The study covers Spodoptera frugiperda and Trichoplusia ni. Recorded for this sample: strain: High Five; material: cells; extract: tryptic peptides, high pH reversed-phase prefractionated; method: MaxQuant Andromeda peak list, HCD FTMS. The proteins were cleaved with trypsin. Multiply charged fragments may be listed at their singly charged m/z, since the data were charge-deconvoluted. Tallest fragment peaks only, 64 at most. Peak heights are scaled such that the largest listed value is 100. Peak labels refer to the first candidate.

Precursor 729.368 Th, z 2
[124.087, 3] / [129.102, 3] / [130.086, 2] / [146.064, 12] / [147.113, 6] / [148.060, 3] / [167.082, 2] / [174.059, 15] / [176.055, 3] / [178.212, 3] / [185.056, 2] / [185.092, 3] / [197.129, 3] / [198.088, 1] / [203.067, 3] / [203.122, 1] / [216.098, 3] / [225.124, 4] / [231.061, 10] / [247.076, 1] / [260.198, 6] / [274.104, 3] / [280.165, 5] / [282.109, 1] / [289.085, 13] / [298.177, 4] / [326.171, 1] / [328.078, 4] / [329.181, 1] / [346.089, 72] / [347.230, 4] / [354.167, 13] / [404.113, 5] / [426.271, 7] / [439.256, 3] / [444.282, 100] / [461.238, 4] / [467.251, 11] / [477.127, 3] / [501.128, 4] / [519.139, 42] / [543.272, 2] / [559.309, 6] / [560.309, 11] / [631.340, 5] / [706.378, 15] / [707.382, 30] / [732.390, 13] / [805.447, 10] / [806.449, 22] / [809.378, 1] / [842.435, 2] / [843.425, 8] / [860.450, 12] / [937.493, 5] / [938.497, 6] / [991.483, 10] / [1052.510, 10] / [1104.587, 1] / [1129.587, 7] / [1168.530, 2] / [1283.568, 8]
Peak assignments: 147.113: y1 +K | 461.238: y4 +NEA | 560.309: y5 +V | 631.340: y6 +A | 732.390: y7 +T | 860.450: y8 +Q | 991.483: y9 +M | 225.124: b2 +[Gln->pyro-Glu]-QL | 354.167: b3 +E | 467.251: b4 +L | 129.102: y1-H2O | 130.086: y1-NH3 | 329.181: y3-H2O | 842.435: y8-H2O | 843.425: y8-NH3 | 197.129: a2 | 326.171: a3 | 439.256: a4
Sequences that fit:
* [Gln->pyro-Glu]-QLELMQTAVNEAK (confidence 0.99)
Modified residues: cyclisation to pyroglutamate on the N-terminus; Chemical formula: C62H104N16O22S; Theoretical neutral mass: 1456.7232 Da; Matched intensity: 20%; Cleavages seen: 9 of 12; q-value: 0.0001; Precursor neutral mass: 1456.721 Da; Residues the ladder does not order: Q1-L2, N10-A12